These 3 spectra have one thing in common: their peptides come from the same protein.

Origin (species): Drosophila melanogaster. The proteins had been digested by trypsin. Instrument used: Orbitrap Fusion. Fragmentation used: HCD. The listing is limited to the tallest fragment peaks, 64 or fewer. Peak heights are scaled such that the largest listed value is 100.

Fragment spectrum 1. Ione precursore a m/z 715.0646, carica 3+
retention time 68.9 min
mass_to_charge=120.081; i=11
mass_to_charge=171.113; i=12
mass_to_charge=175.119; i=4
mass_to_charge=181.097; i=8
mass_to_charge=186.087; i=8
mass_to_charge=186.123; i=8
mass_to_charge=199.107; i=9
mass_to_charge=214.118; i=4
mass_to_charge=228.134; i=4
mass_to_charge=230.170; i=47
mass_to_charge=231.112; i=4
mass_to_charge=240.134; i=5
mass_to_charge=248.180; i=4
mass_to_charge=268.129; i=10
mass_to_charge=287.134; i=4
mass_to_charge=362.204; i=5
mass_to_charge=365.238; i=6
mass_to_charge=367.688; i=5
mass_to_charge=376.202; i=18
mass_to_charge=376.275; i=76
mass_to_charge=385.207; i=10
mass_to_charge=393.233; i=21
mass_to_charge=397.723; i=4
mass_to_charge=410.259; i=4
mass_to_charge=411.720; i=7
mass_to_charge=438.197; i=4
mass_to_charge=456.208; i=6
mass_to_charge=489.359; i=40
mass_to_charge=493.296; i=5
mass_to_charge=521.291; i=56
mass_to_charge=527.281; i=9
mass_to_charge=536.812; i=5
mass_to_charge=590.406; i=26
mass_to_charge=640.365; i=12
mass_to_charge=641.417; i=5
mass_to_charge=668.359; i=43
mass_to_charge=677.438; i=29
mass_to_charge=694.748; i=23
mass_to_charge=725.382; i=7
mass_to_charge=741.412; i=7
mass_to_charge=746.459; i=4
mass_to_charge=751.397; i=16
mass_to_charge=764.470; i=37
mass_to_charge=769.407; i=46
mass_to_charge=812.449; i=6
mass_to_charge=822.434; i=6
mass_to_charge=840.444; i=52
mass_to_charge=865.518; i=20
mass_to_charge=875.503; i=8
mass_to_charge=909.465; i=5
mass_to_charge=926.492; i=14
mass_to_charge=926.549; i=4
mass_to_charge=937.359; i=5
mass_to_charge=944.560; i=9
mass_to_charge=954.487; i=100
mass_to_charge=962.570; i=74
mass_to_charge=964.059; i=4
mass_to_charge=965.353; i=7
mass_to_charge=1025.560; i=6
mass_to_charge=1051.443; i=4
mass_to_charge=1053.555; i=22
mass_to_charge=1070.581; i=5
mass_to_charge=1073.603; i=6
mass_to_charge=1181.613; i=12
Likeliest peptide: (+229.16)-YQFTANVQPTSSTIK(+229.16)
Match probability: 0.99
Ion assignments:
m/z 376.275: y(1)
m/z 489.359: y(2)
m/z 590.406: y(3)
m/z 677.438: y(4)
m/z 764.470: y(5)
m/z 865.518: y(6)
m/z 962.570: y(7)
m/z 393.233: b(1)
m/z 521.291: b(2)
m/z 668.359: b(3)
m/z 769.407: b(4)
m/z 840.444: b(5)
m/z 954.487: b(6)
m/z 1053.555: b(7)
m/z 1181.613: b(8)
m/z 746.459: y(5)-H2O
m/z 944.560: y(7)-H2O
m/z 1073.603: y(8)-NH3
m/z 536.812: y(8)-H2O++
m/z 751.397: b(4)-H2O
m/z 822.434: b(5)-H2O
m/z 365.238: a(1)
m/z 493.296: a(2)
m/z 640.365: a(3)
m/z 741.412: a(4)
m/z 812.449: a(5)
m/z 926.492: a(6)
m/z 1025.560: a(7)
m/z 171.113: int. PT-CO
m/z 181.097: int. PT-H2O
m/z 186.087: int. AN
m/z 186.123: int. NV-CO
m/z 199.107: int. PT
m/z 214.118: int. NV
m/z 228.134: int. VQ
m/z 287.134: int. TAN
m/z 120.081: imm F
m/z 230.170: cleaved tag

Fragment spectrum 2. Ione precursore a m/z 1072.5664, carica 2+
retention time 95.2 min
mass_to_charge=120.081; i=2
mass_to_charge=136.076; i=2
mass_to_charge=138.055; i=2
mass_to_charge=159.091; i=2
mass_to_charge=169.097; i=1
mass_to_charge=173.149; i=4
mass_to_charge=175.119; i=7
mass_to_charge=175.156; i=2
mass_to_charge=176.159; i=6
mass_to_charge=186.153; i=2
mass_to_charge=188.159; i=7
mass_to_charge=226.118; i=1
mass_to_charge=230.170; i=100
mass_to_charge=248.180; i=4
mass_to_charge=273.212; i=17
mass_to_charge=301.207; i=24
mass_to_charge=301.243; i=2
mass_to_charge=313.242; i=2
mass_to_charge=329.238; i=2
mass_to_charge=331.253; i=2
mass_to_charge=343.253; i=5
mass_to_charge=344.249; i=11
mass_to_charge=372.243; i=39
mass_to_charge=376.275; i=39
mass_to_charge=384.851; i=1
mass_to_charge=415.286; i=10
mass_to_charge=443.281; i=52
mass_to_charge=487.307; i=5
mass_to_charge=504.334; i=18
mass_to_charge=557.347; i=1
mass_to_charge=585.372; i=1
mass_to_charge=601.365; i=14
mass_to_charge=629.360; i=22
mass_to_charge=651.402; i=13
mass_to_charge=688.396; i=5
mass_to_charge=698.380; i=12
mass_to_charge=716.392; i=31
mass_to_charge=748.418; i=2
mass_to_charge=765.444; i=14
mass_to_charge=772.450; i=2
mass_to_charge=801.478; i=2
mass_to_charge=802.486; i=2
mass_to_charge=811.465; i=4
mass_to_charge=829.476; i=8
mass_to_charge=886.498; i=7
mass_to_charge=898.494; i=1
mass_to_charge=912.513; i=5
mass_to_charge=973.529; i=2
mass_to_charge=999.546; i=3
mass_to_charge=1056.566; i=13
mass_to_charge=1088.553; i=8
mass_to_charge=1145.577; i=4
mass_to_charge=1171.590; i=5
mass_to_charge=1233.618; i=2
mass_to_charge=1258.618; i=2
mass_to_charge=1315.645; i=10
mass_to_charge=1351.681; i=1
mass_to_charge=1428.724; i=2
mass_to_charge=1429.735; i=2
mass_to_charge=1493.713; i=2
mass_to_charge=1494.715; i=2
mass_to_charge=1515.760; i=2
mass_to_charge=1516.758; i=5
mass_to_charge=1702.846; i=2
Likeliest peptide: (+229.16)-AAAWSIGSDGSFNFQK(+229.16)
Match probability: 0.99
Ion assignments:
m/z 376.275: y(1)
m/z 504.334: y(2)
m/z 651.402: y(3)
m/z 765.444: y(4)
m/z 912.513: y(5)
m/z 999.546: y(6)
m/z 1056.566: y(7)
m/z 1171.590: y(8)
m/z 1258.618: y(9)
m/z 1315.645: y(10)
m/z 1428.724: y(11)
m/z 1515.760: y(12)
m/z 301.207: b(1)
m/z 372.243: b(2)
m/z 443.281: b(3)
m/z 629.360: b(4)
m/z 716.392: b(5)
m/z 829.476: b(6)
m/z 886.498: b(7)
m/z 973.529: b(8)
m/z 1088.553: b(9)
m/z 1145.577: b(10)
m/z 1493.713: b(13)
m/z 487.307: y(2)-NH3
m/z 748.418: y(4)-NH3
m/z 698.380: b(5)-H2O
m/z 811.465: b(6)-H2O
m/z 273.212: a(1)
m/z 344.249: a(2)
m/z 415.286: a(3)
m/z 601.365: a(4)
m/z 688.396: a(5)
m/z 801.478: a(6)
m/z 120.081: imm F
m/z 159.091: imm W
m/z 230.170: cleaved tag
m/z 1429.735: y(11) isotope
m/z 1494.715: b(13) isotope

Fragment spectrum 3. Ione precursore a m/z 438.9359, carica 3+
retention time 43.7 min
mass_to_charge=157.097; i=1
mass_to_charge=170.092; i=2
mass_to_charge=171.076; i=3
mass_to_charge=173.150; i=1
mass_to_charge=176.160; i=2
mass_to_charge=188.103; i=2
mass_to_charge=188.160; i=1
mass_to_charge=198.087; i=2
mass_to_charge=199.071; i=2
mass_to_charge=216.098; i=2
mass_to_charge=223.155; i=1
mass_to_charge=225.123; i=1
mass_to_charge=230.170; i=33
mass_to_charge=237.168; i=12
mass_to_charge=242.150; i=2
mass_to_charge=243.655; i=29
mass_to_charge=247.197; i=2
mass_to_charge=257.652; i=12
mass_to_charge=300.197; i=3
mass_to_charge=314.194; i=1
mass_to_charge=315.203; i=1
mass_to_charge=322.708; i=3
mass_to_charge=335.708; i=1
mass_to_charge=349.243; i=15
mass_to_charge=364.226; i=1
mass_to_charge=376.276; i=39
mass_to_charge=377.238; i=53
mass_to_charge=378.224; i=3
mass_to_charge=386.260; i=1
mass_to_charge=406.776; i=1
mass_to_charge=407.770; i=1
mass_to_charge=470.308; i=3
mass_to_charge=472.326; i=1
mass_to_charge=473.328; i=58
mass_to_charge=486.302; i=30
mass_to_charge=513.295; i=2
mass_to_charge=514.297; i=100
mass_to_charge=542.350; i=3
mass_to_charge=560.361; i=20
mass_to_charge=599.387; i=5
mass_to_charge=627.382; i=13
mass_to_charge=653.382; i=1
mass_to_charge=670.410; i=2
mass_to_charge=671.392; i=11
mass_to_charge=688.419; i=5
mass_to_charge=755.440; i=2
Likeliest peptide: (+229.16)-FHIQSPK(+229.16)
Match probability: 0.99
Ion assignments:
m/z 376.276: y(1)
m/z 473.328: y(2)
m/z 237.168: y(2)++
m/z 560.361: y(3)
m/z 688.419: y(4)
m/z 377.238: b(1)
m/z 514.297: b(2)
m/z 257.652: b(2)++
m/z 627.382: b(3)
m/z 314.194: b(3)++
m/z 755.440: b(4)
m/z 378.224: b(4)++
m/z 542.350: y(3)-H2O
m/z 670.410: y(4)-H2O
m/z 671.392: y(4)-NH3
m/z 335.708: y(4)-H2O++
m/z 349.243: a(1)
m/z 486.302: a(2)
m/z 599.387: a(3)
m/z 188.103: int. QS-CO
m/z 198.087: int. QS-H2O
m/z 216.098: int. QS
m/z 242.150: int. IQ
m/z 230.170: cleaved tag

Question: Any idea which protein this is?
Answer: Apolipophorins (apolpp, Q9V496).